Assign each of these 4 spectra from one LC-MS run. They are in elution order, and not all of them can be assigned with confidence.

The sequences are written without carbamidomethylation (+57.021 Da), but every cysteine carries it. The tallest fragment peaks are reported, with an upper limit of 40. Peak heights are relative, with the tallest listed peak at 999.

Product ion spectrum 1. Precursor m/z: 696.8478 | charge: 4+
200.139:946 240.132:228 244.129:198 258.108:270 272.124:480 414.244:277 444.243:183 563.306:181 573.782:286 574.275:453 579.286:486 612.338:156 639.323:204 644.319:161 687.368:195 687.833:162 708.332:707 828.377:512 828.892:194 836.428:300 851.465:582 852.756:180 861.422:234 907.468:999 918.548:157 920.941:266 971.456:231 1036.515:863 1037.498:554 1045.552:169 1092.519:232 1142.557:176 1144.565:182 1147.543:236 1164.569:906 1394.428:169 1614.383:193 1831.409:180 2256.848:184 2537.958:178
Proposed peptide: MRQKYEVMAQKNLQEAKEQFER 90%
Peak annotations: 200.139 -> AK internal, 258.108 -> QE internal, 573.782 -> y9-H2O++, 574.275 -> y9-NH3++, 579.286 -> y4, 639.323 -> y10++, 687.833 -> y11-NH3++, 708.332 -> y5, 836.428 -> y6, 907.468 -> y7, 1036.515 -> y8, 1147.543 -> y9-NH3, 1164.569 -> y9

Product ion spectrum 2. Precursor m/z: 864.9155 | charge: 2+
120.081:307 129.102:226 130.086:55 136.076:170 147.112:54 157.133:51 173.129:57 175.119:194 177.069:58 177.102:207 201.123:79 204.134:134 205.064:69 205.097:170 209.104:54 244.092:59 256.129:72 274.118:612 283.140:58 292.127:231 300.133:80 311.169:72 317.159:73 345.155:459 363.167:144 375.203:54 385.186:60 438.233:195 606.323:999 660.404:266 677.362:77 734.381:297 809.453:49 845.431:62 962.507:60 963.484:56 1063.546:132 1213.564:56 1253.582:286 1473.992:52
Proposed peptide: FSAISCTVEGAPASFGK 99%
Peak annotations: 120.081 -> imm. F, 129.102 -> y1-H2O, 130.086 -> y1-NH3, 147.112 -> y1, 204.134 -> y2, 256.129 -> PAS internal, 274.118 -> SFG-H2O internal, 292.127 -> SFG internal, 363.167 -> ASFG internal, 438.233 -> y4, 606.323 -> y6, 677.362 -> y7, 734.381 -> y8, 1063.546 -> y11

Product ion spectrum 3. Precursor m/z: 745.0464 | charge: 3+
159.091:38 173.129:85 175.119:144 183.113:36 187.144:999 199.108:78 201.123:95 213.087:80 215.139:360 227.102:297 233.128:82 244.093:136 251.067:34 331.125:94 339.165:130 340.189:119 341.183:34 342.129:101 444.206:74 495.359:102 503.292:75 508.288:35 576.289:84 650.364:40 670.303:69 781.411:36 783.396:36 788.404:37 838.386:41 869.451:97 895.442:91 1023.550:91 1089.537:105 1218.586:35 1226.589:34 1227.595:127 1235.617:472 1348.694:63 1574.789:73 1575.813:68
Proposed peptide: TILSQDPELPDKNMFTINR as its M+1 isotope 60% / TILSQ[+0.9840]DPELPDKNMFTINR 30%
The extra dalton could be deamidation or an isotope peak.
Peak annotations, assuming the first: 173.129 -> LS-CO internal, 175.119 -> y1, 183.113 -> LS-H2O internal, 187.144 -> a2, 199.108 -> PE-CO internal, 201.123 -> LS internal, 213.087 -> DP internal, 215.139 -> b2, 227.102 -> PE internal, 244.093 -> QD internal, 331.125 -> SQD internal, 340.189 -> PEL internal, 341.183 -> PDK internal, 342.129 -> DPE internal, 444.206 -> LSQD internal, 503.292 -> y4, 650.364 -> y5, 781.411 -> y6, 895.442 -> y7, 1023.550 -> y8, 1218.586 -> y10-NH3, 1235.617 -> y10, 1348.694 -> y11, 1574.789 -> y13

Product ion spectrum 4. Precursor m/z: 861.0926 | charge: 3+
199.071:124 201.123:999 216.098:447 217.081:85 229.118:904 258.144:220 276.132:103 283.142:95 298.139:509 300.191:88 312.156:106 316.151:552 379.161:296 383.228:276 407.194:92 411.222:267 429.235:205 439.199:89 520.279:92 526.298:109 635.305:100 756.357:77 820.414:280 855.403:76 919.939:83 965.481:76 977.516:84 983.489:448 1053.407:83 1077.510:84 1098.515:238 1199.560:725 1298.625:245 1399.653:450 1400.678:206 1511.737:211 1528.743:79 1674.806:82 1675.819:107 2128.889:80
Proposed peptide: VESLVSQYFQTVTDYGKDLMEK as its M+1 isotope 90%
Peak annotations: 199.071 -> ES-H2O internal, 201.123 -> a2, 216.098 -> SQ internal, 217.081 -> ES internal, 229.118 -> b2, 258.144 -> y2-H2O, 276.132 -> FQ internal, 298.139 -> b3-H2O, 300.191 -> SLV internal, 316.151 -> b3, 379.161 -> SQY internal, 407.194 -> y3, 411.222 -> b4-H2O, 429.235 -> b4, 439.199 -> QYF internal, 520.279 -> y4, 635.305 -> y5, 820.414 -> y7, 965.481 -> y8-H2O, 983.489 -> y8, 1098.515 -> y9, 1199.560 -> y10, 1298.625 -> y11, 1399.653 -> y12, 1674.806 -> y14, 1675.819 -> y14 13C

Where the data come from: Species of origin: Homo sapiens. The sample: material: colon mucosa biopsy; clinical group: rheumatoid arthritis, gastrointestinal healthy; method: label-free LC-MS/MS, Q Exactive Plus, positive DDA. Method used for fragmentation: HCD.